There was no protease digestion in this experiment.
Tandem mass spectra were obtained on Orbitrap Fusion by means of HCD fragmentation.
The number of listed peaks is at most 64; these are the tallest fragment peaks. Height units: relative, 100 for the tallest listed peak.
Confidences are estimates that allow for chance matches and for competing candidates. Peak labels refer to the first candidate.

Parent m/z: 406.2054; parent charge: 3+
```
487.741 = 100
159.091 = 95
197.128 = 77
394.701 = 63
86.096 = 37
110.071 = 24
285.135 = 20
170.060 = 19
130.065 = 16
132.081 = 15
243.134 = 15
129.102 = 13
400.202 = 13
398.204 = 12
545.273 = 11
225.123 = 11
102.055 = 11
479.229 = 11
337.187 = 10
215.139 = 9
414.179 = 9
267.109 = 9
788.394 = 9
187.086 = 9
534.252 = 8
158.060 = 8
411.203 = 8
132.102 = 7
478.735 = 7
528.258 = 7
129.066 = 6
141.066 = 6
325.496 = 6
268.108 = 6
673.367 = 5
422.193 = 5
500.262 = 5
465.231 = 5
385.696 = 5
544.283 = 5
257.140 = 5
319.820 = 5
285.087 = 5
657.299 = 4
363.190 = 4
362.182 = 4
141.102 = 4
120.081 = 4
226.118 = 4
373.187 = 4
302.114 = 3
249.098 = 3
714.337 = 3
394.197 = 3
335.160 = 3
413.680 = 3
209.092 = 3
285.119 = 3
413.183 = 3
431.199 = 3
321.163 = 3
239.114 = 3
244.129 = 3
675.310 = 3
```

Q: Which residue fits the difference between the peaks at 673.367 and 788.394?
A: Between the peaks lies a gap of 115.027, matching aspartate (D), for which the residue mass is 115.027.

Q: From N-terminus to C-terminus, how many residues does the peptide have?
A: The peptide is 9 residues long.

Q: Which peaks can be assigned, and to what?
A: immonium L/I = 86.096; a1 = 102.055; immonium H = 110.071; immonium F = 120.081; y1 = 132.102; immonium W = 159.091; a2 = 215.139; b2-18 = 225.123; int HE-28 = 239.114; b2 = 243.134; int DK = 244.129; int HE-18 = 249.098; int FH-28 = 257.140; int HE = 267.109; int FH = 285.135; int WD = 302.114; y7^3 = 325.496; y5^2 = 337.187; y8^3 = 363.190; y6-18^2 = 385.696; y6^2 = 394.701; y3 = 398.204; prec-18^3 = 400.202; b3-18 = 411.203; int FHE = 414.179; b7^2 = 478.735; y7-17^2 = 479.229; y7^2 = 487.741; int DKFH = 528.258; b8-18^2 = 534.252; y8^2 = 544.283; y4 = 545.273; y5 = 673.367; y6 = 788.394

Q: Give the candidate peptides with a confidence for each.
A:
#1 ELWDKFHEL 99%